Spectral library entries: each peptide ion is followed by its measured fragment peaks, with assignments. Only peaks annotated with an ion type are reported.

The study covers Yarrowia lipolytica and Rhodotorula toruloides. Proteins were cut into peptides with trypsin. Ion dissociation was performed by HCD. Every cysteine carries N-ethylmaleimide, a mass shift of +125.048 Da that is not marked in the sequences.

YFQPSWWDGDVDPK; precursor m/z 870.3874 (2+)
[120.080] 20 "F immonium"
[129.102] 8 "y1-H2O"
[136.075] 21 "Y immonium"
[147.113] 10 "y1"
[159.090] 10 "W immonium"
[244.164] 55 "y2"
[283.143] 44 "a2"
[311.138] 19 "b2"
[439.197] 14 "b3"
[474.162] 8 "int(WDGD)"
[651.290] 12 "y11(2+)"
[706.321] 17 "y12-H2O(2+)"
[745.334] 28 "y7"
[931.420] 26 "y8"
[1117.478] 13 "y9"
[1204.534] 10 "y10"
[1301.577] 100 "y11"
Assignment confidence: 0.99